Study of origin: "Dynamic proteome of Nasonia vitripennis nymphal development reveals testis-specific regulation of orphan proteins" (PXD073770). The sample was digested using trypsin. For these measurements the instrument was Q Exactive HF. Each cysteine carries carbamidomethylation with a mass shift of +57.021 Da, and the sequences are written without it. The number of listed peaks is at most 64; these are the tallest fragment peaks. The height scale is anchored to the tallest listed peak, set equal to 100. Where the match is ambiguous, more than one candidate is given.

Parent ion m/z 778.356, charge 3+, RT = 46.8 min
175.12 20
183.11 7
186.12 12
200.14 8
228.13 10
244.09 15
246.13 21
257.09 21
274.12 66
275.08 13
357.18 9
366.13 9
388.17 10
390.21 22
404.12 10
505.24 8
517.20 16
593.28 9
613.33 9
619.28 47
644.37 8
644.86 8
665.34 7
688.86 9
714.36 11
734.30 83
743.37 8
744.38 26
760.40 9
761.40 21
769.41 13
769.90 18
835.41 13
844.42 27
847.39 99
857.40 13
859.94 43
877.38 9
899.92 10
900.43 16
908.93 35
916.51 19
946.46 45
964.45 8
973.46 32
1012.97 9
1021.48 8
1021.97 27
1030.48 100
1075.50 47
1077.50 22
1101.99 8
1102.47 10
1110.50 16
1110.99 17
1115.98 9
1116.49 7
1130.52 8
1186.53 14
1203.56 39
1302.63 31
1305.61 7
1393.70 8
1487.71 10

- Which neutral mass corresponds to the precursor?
  With 1.00728 as the proton mass, (m/z − 1.00728) × 3 = 2332.046 Da.

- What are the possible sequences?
  LCNEEEAGKVQEVLDNDNTR
ID confidence: 90%

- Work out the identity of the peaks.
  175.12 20 y1
183.11 7 ?
186.12 12 internal GK
200.14 8 internal VQ-CO
228.13 10 internal VQ
244.09 15 internal NE
246.13 21 a2
257.09 21 ?
274.12 66 b2
275.08 13 internal CN
357.18 9 internal VQE
366.13 9 ?
388.17 10 b3
390.21 22 y3
404.12 10 internal CNE
505.24 8 y4
517.20 16 b4
593.28 9 y10-H2O(2+)
613.33 9 ?
619.28 47 y5
644.37 8 ?
644.86 8 ?
665.34 7 ?
688.86 9 ?
714.36 11 ?
734.30 83 y6
743.37 8 ?
744.38 26 y13(2+)
760.40 9 ?
761.40 21 ?
769.41 13 ?
769.90 18 ?
835.41 13 y15-H2O(2+)
844.42 27 y15(2+)
847.39 99 y7
857.40 13 ?
859.94 43 ?
877.38 9 ?
899.92 10 ?
900.43 16 y16-NH3(2+)
908.93 35 y16(2+)
916.51 19 ?
946.46 45 y8
964.45 8 y17-H2O(2+)
973.46 32 y17(2+)
1012.97 9 ?
1021.48 8 ?
1021.97 27 y18-NH3(2+)
1030.48 100 y18(2+)
1075.50 47 y9
1077.50 22 ?
1101.99 8 y19-NH3(2+)
1102.47 10 ?
1110.50 16 ?
1110.99 17 ?
1115.98 9 ?
1116.49 7 ?
1130.52 8 b10
1186.53 14 y10-NH3
1203.56 39 y10
1302.63 31 y11
1305.61 7 ?
1393.70 8 ?
1487.71 10 ?